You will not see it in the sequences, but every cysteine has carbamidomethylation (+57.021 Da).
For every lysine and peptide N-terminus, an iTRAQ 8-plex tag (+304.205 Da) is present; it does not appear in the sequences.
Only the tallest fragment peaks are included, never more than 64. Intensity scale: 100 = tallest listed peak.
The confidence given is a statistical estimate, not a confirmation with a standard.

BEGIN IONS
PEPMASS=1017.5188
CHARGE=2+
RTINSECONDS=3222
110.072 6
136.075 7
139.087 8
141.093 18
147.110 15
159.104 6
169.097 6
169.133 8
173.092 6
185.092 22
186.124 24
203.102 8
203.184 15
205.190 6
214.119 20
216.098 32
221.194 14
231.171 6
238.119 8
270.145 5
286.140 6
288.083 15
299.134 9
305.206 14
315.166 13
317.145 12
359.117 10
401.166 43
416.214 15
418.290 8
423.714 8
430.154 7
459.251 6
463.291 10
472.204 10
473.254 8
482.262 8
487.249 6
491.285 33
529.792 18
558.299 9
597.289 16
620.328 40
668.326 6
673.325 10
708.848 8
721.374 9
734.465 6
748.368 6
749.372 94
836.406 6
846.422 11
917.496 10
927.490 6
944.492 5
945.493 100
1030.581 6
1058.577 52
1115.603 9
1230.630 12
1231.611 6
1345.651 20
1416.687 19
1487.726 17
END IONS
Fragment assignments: 173.092 [int(AT)]; 185.092 [int(TT-H2O)]; 186.124 [int(NV-CO)]; 203.102 [int(TT)]; 214.119 [int(NV)]; 216.098 [int(TN)]; 231.171 [y(2)]; 286.140 [int(LGD)]; 288.083 [int(GDD)]; 299.134 [int(TTN-H2O)]; 315.166 [int(TNV)]; 317.145 [int(TTN)]; 359.117 [int(GDDA)]; 401.166 [int(LGDD)]; 416.214 [int(TTNV)]; 463.291 [a(1)]; 482.262 [int(PVLGD)]; 491.285 [b(1)]; 620.328 [b(2)]; 721.374 [a(3)]; 749.372 [b(3)]; 846.422 [b(4)]; 917.496 [a(5)]; 927.490 [b(5)-H2O]; 945.493 [b(5)]; 1030.581 [a(6)]; 1058.577 [b(6)]; 1115.603 [b(7)]; 1230.630 [b(8)]; 1345.651 [b(9)]; 1416.687 [b(10)]; 1487.726 [b(11)]
Candidates:
  WEEPVLGDDAATTNVI | 99%
PTMs: only the fixed ones | Formula: C83[13C]7H140N21[15N]O31 | Theoretical neutral mass: 2033.0260 Da | Precursor mass error: -1.5 ppm | Explained intensity: 71% | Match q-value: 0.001 | Protein: Uncharacterized protein (C7M84_007383, A0A3R7QPS5) | Protein positions: 382-397 | Organism: Penaeus vannamei | Cleavage: one end was not made by the enzyme | Residues whose order the peaks leave open: T12-N14, V15-I16

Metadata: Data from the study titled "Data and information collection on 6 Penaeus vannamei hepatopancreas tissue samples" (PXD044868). The sample was obtained from Penaeus vannamei. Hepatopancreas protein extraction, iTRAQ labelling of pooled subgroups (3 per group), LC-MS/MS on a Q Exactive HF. Sample details: material: hepatopancreas; treatment: white spot syndrome virus infection; time: 12 h post infection. Digested with trypsin. Instrument | Q Exactive HF.